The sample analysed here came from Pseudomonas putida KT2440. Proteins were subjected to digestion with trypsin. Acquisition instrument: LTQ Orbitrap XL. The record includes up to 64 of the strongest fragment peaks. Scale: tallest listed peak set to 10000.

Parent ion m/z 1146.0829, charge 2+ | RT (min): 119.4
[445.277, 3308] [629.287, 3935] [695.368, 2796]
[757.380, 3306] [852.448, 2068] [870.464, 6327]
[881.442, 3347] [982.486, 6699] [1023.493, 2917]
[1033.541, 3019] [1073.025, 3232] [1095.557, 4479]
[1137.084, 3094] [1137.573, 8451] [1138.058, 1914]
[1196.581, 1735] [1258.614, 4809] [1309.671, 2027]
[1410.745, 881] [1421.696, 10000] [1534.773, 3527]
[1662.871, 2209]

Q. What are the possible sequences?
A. AKEGQDKIYYLTGESYAQVK
Assignment confidence: 99%

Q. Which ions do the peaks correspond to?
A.
- y4, 445.277
- y6 +SY, 695.368
- y8 +GE, 881.442
- y9 +T, 982.486
- y10 +L, 1095.557
- y11 +Y, 1258.614
- y12 +Y, 1421.696
- y13 +I, 1534.773
- y14 +K, 1662.871
- b6, 629.287
- b7 +K, 757.380
- b8 +I, 870.464
- b9 +Y, 1033.541
- b10 +Y, 1196.581
- b11 +L, 1309.671
- b12 +T, 1410.745
- b18^2+, 1023.493
- b19^2+ +V, 1073.025
- b8-H2O, 852.448
- p-H2O^2+, 1137.084
- p-NH3^2+, 1137.573

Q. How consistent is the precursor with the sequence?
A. m/z (calc) = 1146.0813; error = +1.4 ppm.

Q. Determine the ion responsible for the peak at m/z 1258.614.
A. The peak at m/z 1258.614 belongs to y11, i.e. the last 11 residues (YLTGESYAQVK), charge 1+.

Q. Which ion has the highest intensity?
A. m/z: 1421.696 | Ion: y12 | Description: the last 12 residues (YYLTGESYAQVK), charge 1+

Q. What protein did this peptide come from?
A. Chaperone protein HtpG (htpG, Q88FB9), residues 429 to 448.